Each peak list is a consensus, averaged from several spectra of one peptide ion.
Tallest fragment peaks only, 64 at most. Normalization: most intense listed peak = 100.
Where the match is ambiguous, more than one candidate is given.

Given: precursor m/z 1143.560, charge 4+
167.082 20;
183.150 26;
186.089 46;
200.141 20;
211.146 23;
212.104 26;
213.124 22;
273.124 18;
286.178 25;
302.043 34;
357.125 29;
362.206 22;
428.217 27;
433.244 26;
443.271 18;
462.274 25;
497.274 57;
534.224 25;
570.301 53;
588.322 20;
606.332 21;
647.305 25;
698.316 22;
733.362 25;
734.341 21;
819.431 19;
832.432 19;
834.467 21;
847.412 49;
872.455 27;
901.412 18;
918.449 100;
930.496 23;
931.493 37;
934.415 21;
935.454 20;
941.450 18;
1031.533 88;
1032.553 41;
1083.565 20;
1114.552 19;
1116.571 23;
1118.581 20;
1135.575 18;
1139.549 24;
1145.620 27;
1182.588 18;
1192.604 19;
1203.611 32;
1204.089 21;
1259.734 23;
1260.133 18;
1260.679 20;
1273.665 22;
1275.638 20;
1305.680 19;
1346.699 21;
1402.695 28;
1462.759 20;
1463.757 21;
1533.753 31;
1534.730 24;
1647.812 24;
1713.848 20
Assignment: ANSSTTTAAEPLKMSYVEGLLSSN[Deamidated]Q[Deamidated]KDVLMEEIIANYHANTK (prob. 0.60); else AN[Deamidated]SSTTTAAEPLKMSYVEGLLSSN[Deamidated]QKDVLMEEIIANYHANTK (prob. 0.25); else something else (prob. 0.15)
The peaks do not settle the modification site.
Labelled peaks (first sequence): 362.206 [y3] | 433.244 [y4] | 570.301 [y5] | 733.362 [y6] | 847.412 [y7] | 918.449 [y8] | 1031.533 [y9] | 1273.665 [y11] | 1402.695 [y12] | 1533.753 [y13] | 1204.089 [y21^2] | 186.089 [b2] | 273.124 [b3] | 734.341 [b8] | 934.415 [b10] | 941.450 [b18^2] | 901.412 [y8-NH3] | 1032.553 [y9 isotope]

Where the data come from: Biological source: Escherichia coli. Fragmentation method: HCD.